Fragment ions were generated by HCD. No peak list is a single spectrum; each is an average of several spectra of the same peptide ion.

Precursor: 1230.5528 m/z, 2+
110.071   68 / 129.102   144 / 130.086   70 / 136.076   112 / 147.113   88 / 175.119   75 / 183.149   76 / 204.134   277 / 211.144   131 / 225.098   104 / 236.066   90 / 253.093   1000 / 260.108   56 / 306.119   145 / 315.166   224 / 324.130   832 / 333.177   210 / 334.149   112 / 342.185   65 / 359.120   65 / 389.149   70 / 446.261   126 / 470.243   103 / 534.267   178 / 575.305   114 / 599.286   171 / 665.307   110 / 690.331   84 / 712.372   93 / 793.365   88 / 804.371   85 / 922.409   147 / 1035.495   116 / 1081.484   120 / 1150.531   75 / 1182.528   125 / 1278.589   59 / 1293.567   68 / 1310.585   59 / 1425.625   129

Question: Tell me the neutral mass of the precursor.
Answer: 2459.091 Da, where the mass equals 2 times (m/z − 1.00728).

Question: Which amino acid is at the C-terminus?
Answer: It is lysine (K).

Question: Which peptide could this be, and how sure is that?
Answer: DHAPLMQEIN(+0.98)QTGGYNDEIEGK
Confidence: confident
Other possibilities: none

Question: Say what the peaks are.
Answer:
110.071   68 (Imm-H) / 129.102   144 (y1-18) / 130.086   70 (y1-17) / 136.076   112 (Imm-Y) / 147.113   88 (y1) / 175.119   75 (unassigned) / 183.149   76 (int PL-28) / 204.134   277 (y2) / 211.144   131 (int PL) / 225.098   104 (a2) / 236.066   90 (unassigned) / 253.093   1000 (b2) / 260.108   56 (int MQ) / 306.119   145 (b3-18) / 315.166   224 (y3-18) / 324.130   832 (b3) / 333.177   210 (y3) / 334.149   112 (unassigned) / 342.185   65 (int PLM) / 359.120   65 (int NDE) / 389.149   70 (int MQE) / 446.261   126 (y4) / 470.243   103 (int PLMQ) / 534.267   178 (b5) / 575.305   114 (y5) / 599.286   171 (int PLMQE) / 665.307   110 (b6) / 690.331   84 (y6) / 712.372   93 (int PLMQEI) / 793.365   88 (b7) / 804.371   85 (y7) / 922.409   147 (b8) / 1035.495   116 (b9) / 1081.484   120 (y10) / 1150.531   75 (b10) / 1182.528   125 (y11) / 1278.589   59 (b11) / 1293.567   68 (y12-17) / 1310.585   59 (y12) / 1425.625   129 (y13)

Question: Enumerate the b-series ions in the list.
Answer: b2, b3, b5, b6, b7, b8, b9, b10 and b11.